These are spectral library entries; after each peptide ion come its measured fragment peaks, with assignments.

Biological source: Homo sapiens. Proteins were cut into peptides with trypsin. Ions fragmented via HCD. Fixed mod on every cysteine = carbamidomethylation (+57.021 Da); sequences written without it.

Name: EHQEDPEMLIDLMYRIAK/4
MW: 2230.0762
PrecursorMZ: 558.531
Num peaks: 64
102.0555 49 a1
104.0535 65 imm(M)
110.0721 32 imm(H)
120.0813 80
128.0711 21
129.0659 15
129.1027 62 y1-H2O
130.0866 42 y1-NH3
143.1187 23
147.1133 71 y1
157.1339 66 internal-IA-CO
185.1288 33 internal-IA
187.1078 24
199.1084 20 internal-PE-CO
199.1810 46 internal-LI-CO
201.1240 35 y2-NH3
217.1375 64 internal-ML-CO
218.1517 19 y2
226.1814 17
227.1032 56 internal-PE
227.1767 14 internal-LI
229.1196 30 internal-ID
245.1327 35 internal-ML
248.1611 20
249.0990 37 b2-H2O
267.1090 35 b2
274.1039 16
329.1635 15
342.2026 32 internal-LID
373.1355 14 internal-QED
377.1563 25 b3-H2O
395.1657 22 b3
447.7639 34 y7^2
505.2812 52 y8^2
506.1999 19 b4-H2O
531.9568 18
532.2852 21
561.8220 94 y9^2
616.8876 20
618.3630 67 y10^2
621.2256 76 b5-H2O
624.3436 15
633.3918 21
639.2382 100 b5
650.4003 48 y5
679.3339 17
683.8831 46 y11^2
688.3483 16
723.8742 19
727.3561 16
736.2897 18 b6
743.3825 15
752.3876 61
778.9163 21
779.4007 25
781.4392 49 y6
787.9089 75
837.9388 16
865.3344 38 b7
894.5259 32 y7
895.5023 17
996.3900 19
1009.5513 65 y8
1122.6418 21 y9
Confidence in the match: 0.99